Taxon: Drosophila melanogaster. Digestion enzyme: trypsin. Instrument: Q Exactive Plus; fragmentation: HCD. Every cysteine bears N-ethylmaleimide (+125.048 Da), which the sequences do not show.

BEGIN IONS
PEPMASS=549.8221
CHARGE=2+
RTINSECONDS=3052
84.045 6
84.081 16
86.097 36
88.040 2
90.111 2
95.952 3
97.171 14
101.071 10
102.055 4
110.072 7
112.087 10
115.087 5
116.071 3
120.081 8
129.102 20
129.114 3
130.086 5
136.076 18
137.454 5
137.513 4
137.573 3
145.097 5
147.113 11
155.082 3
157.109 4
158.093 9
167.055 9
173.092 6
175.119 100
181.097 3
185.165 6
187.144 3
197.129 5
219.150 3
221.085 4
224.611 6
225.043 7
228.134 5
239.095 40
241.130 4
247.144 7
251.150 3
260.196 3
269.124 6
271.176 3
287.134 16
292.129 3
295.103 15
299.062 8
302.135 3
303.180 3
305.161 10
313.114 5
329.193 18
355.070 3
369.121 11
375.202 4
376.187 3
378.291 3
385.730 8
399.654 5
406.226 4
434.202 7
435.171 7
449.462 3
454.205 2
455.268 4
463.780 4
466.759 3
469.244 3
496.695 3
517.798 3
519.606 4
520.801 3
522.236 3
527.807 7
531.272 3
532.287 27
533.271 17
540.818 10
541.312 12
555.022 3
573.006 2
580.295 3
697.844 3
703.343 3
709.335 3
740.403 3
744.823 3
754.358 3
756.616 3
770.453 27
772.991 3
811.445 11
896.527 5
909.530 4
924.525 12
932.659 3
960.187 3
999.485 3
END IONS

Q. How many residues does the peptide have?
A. The peptide is 10 residues long.

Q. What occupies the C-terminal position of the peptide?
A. R, that is, arginine.

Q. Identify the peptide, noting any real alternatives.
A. ATRPNSLAIR
Conf.: 90%

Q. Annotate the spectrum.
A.
* 86.097 = imm(L/I)
* 112.087 = imm(R-NH3)
* 129.114 = imm(R)
* 145.097 = a2
* 155.082 = b2-H2O
* 157.109 = y1-H2O
* 158.093 = y1-NH3
* 173.092 = b2
* 175.119 = y1
* 271.176 = y2-NH3
* 305.161 = b6-H2O(2+)
* 329.193 = b3
* 385.730 = y7(2+)
* 406.226 = b8(2+)
* 455.268 = y8-NH3(2+)
* 463.780 = y8(2+)
* 540.818 = parent-H2O(2+)
* 541.312 = parent-NH3(2+)
* 740.403 = b7
* 770.453 = y7
* 811.445 = b8
* 896.527 = a9
* 909.530 = y8-NH3
* 924.525 = b9

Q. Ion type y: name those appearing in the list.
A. y1, y7 and y8.

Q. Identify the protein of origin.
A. CIN85 and CD2AP related, isoform J (cindr, A0A0B4KI34), residues 841 to 850.

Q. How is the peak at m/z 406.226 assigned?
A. It is b8(2+) at m/z 406.226: the first 8 residues (ATRPNSLA), charge 2+.

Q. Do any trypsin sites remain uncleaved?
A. None present.